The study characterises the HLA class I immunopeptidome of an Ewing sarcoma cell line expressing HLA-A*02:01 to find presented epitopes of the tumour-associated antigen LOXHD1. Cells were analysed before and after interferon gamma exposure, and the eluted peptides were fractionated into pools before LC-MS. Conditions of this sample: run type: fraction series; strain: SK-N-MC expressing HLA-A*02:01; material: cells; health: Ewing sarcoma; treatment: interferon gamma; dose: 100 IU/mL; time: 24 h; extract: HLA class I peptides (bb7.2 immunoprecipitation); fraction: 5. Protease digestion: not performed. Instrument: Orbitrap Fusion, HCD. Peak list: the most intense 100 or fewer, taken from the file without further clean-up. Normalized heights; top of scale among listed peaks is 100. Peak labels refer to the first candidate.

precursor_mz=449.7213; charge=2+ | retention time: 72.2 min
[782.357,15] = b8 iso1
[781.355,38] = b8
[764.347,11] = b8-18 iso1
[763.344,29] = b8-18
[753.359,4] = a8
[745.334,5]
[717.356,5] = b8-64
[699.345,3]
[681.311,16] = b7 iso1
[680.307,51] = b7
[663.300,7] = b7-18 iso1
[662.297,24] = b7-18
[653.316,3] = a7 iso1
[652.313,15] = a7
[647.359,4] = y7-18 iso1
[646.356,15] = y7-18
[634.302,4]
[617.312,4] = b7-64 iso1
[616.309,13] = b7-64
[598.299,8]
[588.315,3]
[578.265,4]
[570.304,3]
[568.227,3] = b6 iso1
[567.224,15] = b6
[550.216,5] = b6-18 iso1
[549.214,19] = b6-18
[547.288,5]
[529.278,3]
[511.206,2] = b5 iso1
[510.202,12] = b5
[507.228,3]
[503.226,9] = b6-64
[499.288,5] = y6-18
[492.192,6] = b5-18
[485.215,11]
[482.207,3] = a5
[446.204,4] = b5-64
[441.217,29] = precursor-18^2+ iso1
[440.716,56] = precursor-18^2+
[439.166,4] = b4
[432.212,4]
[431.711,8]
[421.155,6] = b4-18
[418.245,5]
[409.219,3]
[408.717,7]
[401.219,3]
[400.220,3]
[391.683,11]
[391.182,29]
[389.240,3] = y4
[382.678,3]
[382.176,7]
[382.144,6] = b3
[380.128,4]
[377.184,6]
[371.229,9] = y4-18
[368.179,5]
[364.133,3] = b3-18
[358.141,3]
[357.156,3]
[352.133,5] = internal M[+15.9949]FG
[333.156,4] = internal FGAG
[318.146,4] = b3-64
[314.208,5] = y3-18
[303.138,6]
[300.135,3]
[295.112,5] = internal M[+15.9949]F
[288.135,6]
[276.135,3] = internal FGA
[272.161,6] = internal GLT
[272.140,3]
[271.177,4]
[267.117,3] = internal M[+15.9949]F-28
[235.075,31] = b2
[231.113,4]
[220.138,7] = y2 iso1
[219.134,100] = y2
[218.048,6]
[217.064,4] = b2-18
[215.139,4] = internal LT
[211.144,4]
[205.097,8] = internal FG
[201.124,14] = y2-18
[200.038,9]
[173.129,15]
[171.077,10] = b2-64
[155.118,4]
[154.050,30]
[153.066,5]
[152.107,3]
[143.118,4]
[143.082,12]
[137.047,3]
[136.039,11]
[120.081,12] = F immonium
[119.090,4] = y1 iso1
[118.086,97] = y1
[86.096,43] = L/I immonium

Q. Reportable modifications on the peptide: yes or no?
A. Yes, the peptide has oxidation on M2.

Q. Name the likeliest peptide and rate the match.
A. SM[+15.9949]FGAGLTV
P(correct): 99%
Lower-ranked matches: -

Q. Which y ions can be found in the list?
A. y1, y2 and y4.